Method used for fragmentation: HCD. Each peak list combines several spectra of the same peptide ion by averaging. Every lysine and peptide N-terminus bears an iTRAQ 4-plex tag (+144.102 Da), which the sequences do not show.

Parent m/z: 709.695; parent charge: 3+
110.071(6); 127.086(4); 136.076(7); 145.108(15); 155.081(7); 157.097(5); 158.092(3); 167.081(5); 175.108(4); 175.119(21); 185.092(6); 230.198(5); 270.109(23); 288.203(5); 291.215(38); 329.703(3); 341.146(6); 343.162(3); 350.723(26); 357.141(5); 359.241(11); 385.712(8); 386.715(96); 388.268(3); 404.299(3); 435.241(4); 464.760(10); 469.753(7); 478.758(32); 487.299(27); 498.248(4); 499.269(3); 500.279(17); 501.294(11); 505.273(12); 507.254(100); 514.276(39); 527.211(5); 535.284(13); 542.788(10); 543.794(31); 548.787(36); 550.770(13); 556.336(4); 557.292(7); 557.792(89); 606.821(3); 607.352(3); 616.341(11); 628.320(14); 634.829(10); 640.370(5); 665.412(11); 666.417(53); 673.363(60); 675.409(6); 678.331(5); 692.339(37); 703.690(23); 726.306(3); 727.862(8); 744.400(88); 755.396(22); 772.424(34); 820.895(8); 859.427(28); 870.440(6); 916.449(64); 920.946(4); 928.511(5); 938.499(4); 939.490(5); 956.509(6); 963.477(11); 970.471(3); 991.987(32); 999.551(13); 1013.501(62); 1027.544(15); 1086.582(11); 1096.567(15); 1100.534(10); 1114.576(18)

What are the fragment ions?
  175.119 y1
  288.203 y2
  359.241 y3
  487.299 y4
  616.341 y5
  673.363 y6
  744.400 y7
  859.427 y8
  916.449 y9
  1013.501 y10
  507.254 y10^2
  1100.534 y11
  550.770 y11^2
  678.331 y14^2
  870.440 y17^2
  963.477 y18^2
  501.294 b3
  772.424 b5
  386.715 b5^2
  435.241 b6^2
  956.509 b7
  478.758 b7^2
  1027.544 b8
  514.276 b8^2
  1114.576 b9
  557.792 b9^2
  634.829 b11^2
  692.339 b12^2
  727.862 b13^2
  820.895 b15^2
  158.092 y1-NH3
  498.248 y10-H2O^2
  640.370 b4-NH3
  755.396 b5-NH3
  938.499 b7-H2O
  939.490 b7-NH3
  469.753 b7-H2O^2
  505.273 b8-H2O^2
  1096.567 b9-H2O
  548.787 b9-H2O^2
  928.511 a7
  999.551 a8
  1086.582 a9
  703.690 precursor-H2O^3
  127.086 internal PG-CO
  155.081 internal PG
  157.097 internal PS-CO
  167.081 internal PS-H2O
  185.092 internal PS
  270.109 internal PGD
  341.146 internal PGDA
  343.162 internal PSAS
  357.141 internal SPGD
  527.211 internal PGDAGE
  145.108 cleaved tag

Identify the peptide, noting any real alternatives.
GWLRDPSASPGDAGEQAIR
Confidence: 99%

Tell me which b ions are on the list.
b3, b5, b6, b7, b8, b9, b11, b12, b13 and b15.

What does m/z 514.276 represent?
That peak, m/z 514.276, is b8^2: the first 8 residues (GWLRDPSA), charge 2+.

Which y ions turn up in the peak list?
y1, y2, y3, y4, y5, y6, y7, y8, y9, y10, y11, y14, y17 and y18.